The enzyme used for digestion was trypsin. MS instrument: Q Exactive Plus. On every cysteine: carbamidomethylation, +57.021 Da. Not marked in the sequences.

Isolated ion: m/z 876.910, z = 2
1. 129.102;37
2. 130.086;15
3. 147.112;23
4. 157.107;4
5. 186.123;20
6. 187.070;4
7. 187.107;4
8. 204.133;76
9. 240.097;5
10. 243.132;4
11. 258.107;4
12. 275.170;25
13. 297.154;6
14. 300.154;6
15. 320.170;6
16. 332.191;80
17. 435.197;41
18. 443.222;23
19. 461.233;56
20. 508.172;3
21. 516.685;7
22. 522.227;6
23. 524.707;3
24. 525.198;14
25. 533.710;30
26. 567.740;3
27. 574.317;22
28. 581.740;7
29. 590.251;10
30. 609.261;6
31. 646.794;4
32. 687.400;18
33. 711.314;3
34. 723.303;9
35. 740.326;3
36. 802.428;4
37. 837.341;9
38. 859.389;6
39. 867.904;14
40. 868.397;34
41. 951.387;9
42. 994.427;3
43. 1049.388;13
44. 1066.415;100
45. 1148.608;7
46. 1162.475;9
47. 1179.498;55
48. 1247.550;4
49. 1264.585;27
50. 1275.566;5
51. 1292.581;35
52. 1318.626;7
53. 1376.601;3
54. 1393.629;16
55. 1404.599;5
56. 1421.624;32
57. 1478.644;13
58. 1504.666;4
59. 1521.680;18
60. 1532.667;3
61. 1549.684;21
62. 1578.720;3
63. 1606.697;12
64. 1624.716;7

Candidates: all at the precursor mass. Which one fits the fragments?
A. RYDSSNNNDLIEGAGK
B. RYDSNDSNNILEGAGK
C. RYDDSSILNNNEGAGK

Best fit: A
Per candidate, the matched b and y ions number 27 for A, 22 for B and 15 for C.

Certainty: 99%
Assignments: 1066.415 b9, 332.191 y4, 204.133 y2, 461.233 y5, 1179.498 b10, 435.197 b3, 129.102 y1-H2O, 1292.581 b11, 868.397 parent-NH3++, 1421.624 b12, 533.710 b9++, 1264.585 a11, 275.170 y3, 443.222 y5-H2O, 147.112 y1, 574.317 y6, 1549.684 b14, 186.123 y2-H2O, 1521.680 a14, 687.400 y7, 1393.629 a12, 130.086 y1-NH3, 867.904 parent-H2O++, 525.198 b9-NH3++, 1478.644 b13, 1049.388 b9-NH3, 1606.697 b15, 590.251 b10++, 723.303 b6, 951.387 b8, 837.341 b7, 1162.475 b10-NH3, 581.740 b10-NH3++, 1318.626 y13, 300.154 int IEG, 522.227 b4, 320.170 b2, 609.261 b5, 1404.599 b12-NH3, 240.097 int EGA-H2O, 243.132 int IE, 187.107 y2-NH3, 802.428 y8, 646.794 b11++, 187.070 int EG, 258.107 int EGA, 524.707 b9-H2O++, 1532.667 b14-NH3, 711.314 b12++